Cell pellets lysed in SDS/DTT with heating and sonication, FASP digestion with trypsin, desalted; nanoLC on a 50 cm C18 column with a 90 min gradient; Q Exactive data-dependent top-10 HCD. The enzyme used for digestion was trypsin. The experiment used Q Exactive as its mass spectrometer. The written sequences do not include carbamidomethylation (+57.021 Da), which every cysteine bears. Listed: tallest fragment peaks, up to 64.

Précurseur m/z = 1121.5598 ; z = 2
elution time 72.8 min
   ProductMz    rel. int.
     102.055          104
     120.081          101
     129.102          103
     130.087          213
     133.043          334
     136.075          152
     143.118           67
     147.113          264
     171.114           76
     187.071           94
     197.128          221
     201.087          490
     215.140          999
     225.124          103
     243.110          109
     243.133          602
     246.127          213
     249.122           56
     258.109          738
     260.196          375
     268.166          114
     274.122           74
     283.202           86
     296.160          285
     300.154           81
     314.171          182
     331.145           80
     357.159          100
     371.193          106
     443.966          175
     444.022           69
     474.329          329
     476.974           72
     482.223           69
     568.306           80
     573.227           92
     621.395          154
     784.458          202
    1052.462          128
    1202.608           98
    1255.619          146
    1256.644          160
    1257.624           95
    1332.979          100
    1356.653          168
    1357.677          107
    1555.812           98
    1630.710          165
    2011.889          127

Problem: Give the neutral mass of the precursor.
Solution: Neutral mass: 2241.105 Da; formula: (m/z − 1.00728) × 2.

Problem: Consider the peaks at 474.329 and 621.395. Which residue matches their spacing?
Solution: The difference is 147.066, which corresponds to phenylalanine (F), residue mass 147.068.

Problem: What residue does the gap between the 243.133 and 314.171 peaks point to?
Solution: The step is 71.038; alanine (A) has residue mass 71.037 and matches it.

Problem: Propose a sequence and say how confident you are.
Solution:
1) ELAEGLCLTNQNDYFTLLK	secure, 99%

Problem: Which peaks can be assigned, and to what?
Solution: 102.055 a1, 120.081 F immonium, 129.102 y1-H2O, 130.087 y1-NH3, 133.043 C(cam) immonium, 136.075 Y immonium, 143.118 GL-CO internal, 147.113 y1, 171.114 GL internal, 187.071 EG internal, 201.087 AE internal, 215.140 a2, 225.124 b2-H2O, 243.110 NQ internal, 243.133 b2, 246.127 LC-CO internal, 249.122 FT internal, 258.109 AEG internal, 260.196 y2, 274.122 LC internal, 296.160 b3-H2O, 300.154 EGL internal, 314.171 b3, 331.145 GLC internal, 371.193 LAEG internal, 474.329 y4, 482.223 b5-H2O, 621.395 y5, 784.458 y6, 1255.619 y10

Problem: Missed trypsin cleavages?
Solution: There are none.

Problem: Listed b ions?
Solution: b2 and b3.

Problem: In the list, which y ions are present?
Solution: y1, y2, y4, y5, y6 and y10.